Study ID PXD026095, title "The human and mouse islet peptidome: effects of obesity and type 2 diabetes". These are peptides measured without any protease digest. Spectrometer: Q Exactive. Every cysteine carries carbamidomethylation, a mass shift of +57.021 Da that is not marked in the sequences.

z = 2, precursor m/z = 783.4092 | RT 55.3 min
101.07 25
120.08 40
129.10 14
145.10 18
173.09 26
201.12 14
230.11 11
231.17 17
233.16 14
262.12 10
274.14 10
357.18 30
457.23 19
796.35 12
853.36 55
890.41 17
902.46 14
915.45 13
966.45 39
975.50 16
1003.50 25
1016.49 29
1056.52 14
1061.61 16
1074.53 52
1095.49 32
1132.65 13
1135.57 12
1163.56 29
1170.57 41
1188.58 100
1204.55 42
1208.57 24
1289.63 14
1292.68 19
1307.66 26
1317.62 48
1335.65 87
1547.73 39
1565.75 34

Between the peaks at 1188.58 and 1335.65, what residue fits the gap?
gap=147.07; residue=phenylalanine (F); residue mass=147.07

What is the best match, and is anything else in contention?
{"TATCATQRLANFLV": "99%"}

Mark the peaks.
120.08 [immonium F], 145.10 [a2], 173.09 [b2], 230.11 [int(TQ)], 231.17 [y2], 262.12 [int(NF)], 274.14 [b3], 890.41 [b8], 975.50 [a9], 1003.50 [b9], 1056.52 [b10-H2O], 1061.61 [y9], 1074.53 [b10], 1132.65 [y10], 1170.57 [b11-H2O], 1188.58 [b11], 1292.68 [y11], 1307.66 [a12], 1335.65 [b12]

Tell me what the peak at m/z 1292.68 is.
The m/z 1292.68 peak is y11, meaning the last 11 residues (CATQRLANFLV), charge 1+.

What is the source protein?
Islet amyloid polypeptide (IAPP, P10997, Homo sapiens), residues 37 to 50; it is shared, with other genes numbering 1.

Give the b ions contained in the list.
b2, b3, b8, b9, b10, b11 and b12.

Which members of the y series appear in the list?
y2, y9, y10 and y11.